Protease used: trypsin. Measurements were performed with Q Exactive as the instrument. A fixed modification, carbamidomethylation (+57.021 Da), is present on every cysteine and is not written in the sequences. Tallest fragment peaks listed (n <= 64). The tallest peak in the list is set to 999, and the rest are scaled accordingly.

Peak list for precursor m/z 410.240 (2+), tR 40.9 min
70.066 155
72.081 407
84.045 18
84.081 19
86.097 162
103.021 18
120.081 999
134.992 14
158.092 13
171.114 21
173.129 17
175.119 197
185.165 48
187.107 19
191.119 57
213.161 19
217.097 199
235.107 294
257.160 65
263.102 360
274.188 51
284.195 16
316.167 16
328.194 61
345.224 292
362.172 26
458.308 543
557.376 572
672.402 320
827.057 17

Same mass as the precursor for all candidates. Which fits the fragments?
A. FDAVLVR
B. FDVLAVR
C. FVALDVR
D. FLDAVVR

Choose B, FDVLAVR. Number of matched b and y ions: 5 for A, 8 for B, 3 for C and 3 for D.

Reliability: 99%
Annotation: {"72.081": "V immonium", "86.097": "L/I immonium", "120.081": "F immonium", "158.092": "y1-NH3", "171.114": "internal AV", "175.119": "y1", "185.165": "internal VL-CO", "213.161": "internal VL", "235.107": "a2", "257.160": "y2-NH3", "263.102": "b2", "274.188": "y2", "284.195": "internal VLA", "328.194": "y3-NH3", "345.224": "y3", "362.172": "b3", "458.308": "y4", "557.376": "y5", "672.402": "y6"}